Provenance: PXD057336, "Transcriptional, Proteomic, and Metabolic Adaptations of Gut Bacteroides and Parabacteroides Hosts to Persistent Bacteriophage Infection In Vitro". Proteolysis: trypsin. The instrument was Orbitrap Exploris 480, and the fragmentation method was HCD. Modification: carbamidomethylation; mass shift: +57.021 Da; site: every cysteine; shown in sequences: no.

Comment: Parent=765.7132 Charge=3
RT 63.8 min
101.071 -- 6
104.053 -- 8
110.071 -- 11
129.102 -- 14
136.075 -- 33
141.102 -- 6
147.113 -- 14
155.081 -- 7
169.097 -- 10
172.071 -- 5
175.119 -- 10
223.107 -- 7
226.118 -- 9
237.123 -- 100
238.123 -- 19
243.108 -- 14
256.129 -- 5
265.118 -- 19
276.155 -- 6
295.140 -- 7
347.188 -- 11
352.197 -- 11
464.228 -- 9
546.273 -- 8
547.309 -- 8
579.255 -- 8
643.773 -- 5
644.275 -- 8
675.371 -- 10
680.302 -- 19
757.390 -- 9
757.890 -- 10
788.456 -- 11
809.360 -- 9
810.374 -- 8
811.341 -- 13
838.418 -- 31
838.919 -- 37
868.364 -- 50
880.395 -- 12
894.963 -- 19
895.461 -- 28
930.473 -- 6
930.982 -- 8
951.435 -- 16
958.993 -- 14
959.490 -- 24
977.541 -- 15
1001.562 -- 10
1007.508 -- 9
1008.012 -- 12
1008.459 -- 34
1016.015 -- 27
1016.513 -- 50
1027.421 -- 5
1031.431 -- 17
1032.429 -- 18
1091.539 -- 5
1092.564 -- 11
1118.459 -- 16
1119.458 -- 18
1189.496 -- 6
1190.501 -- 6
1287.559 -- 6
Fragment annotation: 101.07 (imm Q), 104.05 (imm M), 129.10 (y(1)-H2O), 136.08 (imm Y), 147.11 (y(1)), 237.12 (a(2)), 243.11 (int NGA), 265.12 (b(2)), 276.16 (y(2)), 347.19 (y(3)), 547.31 (y(5)), 675.37 (y(6)), 788.46 (y(7)), 838.42 (y(15)^2+), 838.92 (y(15)^2+ 13C), 894.96 (y(16)^2+), 895.46 (y(16)^2+ 13C), 930.47 (y(17)^2+), 930.98 (y(17)^2+ 13C), 958.99 (y(18)^2+), 959.49 (y(18)^2+ 13C), 1001.56 (y(9)), 1007.51 (y(19)-NH3^2+), 1008.01 (y(19)-NH3^2+ 13C), 1016.02 (y(19)^2+), 1016.51 (y(19)^2+ 13C)
Matches:
* TYNGAIGMDDQKNVIQTVAEK: very high, 99%
Mods: none
Formula: C97H159N27O35S
Theoretical neutral mass: 2294.1213 Da
Precursor error: -1.5 ppm
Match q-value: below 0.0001
Probably mixed in: TLHPDNMAAGPASYGMTDTMGR/3 at m/z 765.33, with 175.12 (y(1)), 352.20 (b(3)), 464.23 (y(4)), 579.26 (y(5)), 680.30 (y(6)), 809.36 (b(7)), 811.34 (y(7)), 868.36 (y(8)), 880.40 (b(8)), 951.44 (b(9)), 1008.46 (b(10)), 1031.43 (y(9)), 1118.46 (y(10)), 1189.50 (y(11))